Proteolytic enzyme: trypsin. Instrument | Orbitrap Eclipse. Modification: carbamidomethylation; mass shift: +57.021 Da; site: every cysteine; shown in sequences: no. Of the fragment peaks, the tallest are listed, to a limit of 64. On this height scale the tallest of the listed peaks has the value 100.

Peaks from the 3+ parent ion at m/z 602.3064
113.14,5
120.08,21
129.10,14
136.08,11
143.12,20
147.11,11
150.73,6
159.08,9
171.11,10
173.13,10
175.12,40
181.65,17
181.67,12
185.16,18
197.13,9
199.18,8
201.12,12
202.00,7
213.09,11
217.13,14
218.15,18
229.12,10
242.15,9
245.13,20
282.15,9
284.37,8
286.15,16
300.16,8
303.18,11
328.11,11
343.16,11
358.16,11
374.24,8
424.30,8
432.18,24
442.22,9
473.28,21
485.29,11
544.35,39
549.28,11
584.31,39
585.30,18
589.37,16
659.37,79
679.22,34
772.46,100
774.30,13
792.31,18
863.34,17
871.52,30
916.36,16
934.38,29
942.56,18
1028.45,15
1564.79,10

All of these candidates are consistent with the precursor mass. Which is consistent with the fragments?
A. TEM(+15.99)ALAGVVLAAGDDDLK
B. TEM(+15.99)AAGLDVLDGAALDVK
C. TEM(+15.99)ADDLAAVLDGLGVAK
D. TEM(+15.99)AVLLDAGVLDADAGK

Final answer: C, TEM(+15.99)ADDLAAVLDGLGVAK. In terms of matched b and y ions, the counts are 1 for A, 1 for B, 12 for C and 1 for D.

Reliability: high, 99%
Ions assigned: 129.10 -> y1-H2O, 143.12 -> int AV-CO, 147.11 -> y1, 171.11 -> int AV, 201.12 -> y2-NH3, 213.09 -> b2-H2O, 218.15 -> y2, 229.12 -> int DL, 242.15 -> int AAV, 343.16 -> int DGLG, 374.24 -> y4, 544.35 -> y6, 659.37 -> y7, 679.22 -> b6, 772.46 -> y8, 774.30 -> b7-H2O, 792.31 -> b7, 863.34 -> b8, 871.52 -> y9, 916.36 -> b9-H2O, 934.38 -> b9, 942.56 -> y10